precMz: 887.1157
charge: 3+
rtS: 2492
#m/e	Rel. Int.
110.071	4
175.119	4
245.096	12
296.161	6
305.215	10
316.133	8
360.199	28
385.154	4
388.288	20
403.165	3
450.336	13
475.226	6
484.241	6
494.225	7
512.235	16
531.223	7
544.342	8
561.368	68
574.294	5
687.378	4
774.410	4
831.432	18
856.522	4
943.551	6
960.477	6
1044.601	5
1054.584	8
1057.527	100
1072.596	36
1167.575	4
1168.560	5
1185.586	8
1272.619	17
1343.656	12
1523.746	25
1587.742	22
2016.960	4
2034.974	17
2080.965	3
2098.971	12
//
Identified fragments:
* 175.119 = y1 +R
* 360.199 = y3 +GQ
* 475.226 = y4 +D
* 574.294 = y5 +V
* 687.378 = y6 +L
* 774.410 = y7 +S
* 831.432 = y8 +G
* 960.477 = y9 +E
* 1057.527 = y10 +P
* 1185.586 = y11 +Q
* 1272.619 = y12 +S
* 1343.656 = y13 +A
* 1587.742 = y15 +PM[Oxidation]
* 2098.971 = y20
* 561.368 = b2 +K[TMTpro]Q
* 856.522 = b5 +PPT
* 943.551 = b6 +S
* 1072.596 = b7 +E
* 1167.575 = y11-H2O
* 1168.560 = y11-NH3
* 1523.746 = y15-CH4SO
* 2034.974 = y20-CH4SO
* 2080.965 = y20-H2O
* 544.342 = b2-NH3
* 1054.584 = b7-H2O
* 1044.601 = a7
* 245.096 = internal PM[Oxidation]
* 296.161 = internal PPT
* 316.133 = internal PM[Oxidation]A
* 403.165 = internal PM[Oxidation]AS
* 484.241 = internal PEGSL
* 512.235 = internal PPTSE
* 531.223 = internal PM[Oxidation]ASQ
* 305.215 = whole tag
Suggested sequence: K[TMTpro]QPPTSEPM[Oxidation]ASQPEGSLVDGQR
Posterior probability: 75%
Next best: K[TMTpro]QPPTSEP[Oxidation]MASQPEGSLVDGQR (20%)
The fragments leave the site open.
Organism: Rattus norvegicus | Precursor neutral mass: 2658.325 Da

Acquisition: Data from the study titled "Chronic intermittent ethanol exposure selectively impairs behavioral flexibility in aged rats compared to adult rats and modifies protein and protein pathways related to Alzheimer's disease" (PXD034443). The specimen is from Rattus norvegicus. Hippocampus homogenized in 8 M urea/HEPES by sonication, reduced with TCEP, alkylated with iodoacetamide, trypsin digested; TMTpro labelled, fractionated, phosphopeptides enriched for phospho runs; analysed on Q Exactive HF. Recorded for this sample: material: hippocampus; time: young adult (8 weeks old at start); tmt mix: ethanol gavage and water gavage rats; fraction: 9. The digestion used trypsin. Recorded on Q Exactive HF.